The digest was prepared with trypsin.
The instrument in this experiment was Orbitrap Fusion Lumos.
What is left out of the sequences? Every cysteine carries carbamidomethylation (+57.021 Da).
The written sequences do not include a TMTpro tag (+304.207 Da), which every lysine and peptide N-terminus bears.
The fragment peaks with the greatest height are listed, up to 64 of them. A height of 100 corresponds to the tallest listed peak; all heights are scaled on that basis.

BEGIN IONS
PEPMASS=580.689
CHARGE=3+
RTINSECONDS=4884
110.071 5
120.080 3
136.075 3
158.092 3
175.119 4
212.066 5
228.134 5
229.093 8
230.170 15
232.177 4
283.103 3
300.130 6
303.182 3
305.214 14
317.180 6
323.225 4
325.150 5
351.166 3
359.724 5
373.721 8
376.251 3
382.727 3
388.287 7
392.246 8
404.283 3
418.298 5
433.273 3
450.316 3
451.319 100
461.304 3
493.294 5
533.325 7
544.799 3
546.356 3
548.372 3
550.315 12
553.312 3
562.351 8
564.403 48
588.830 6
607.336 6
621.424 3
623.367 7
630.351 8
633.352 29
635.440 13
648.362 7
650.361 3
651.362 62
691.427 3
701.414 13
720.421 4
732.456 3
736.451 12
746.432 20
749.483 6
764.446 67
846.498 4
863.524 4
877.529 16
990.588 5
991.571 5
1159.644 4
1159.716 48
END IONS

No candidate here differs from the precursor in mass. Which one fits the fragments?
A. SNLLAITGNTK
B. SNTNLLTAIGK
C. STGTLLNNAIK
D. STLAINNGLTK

Select C (STGTLLNNAIK). How many b and y ions does each candidate match? 3 for A, 4 for B, 12 for C and 3 for D.

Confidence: secure
Matched peaks:
internal LN: 228.134
internal NN: 229.093
internal NNA: 300.130
intact tag: 305.214
b1: 392.246
y1: 451.319
b2: 493.294
b3: 550.315
y2: 564.403
a4: 623.367
b4-18: 633.352
y3: 635.440
b4: 651.362
y4-17: 732.456
a5: 736.451
b5-18: 746.432
y4: 749.483
b5: 764.446
y5-17: 846.498
y5: 863.524
b6: 877.529
b7: 991.571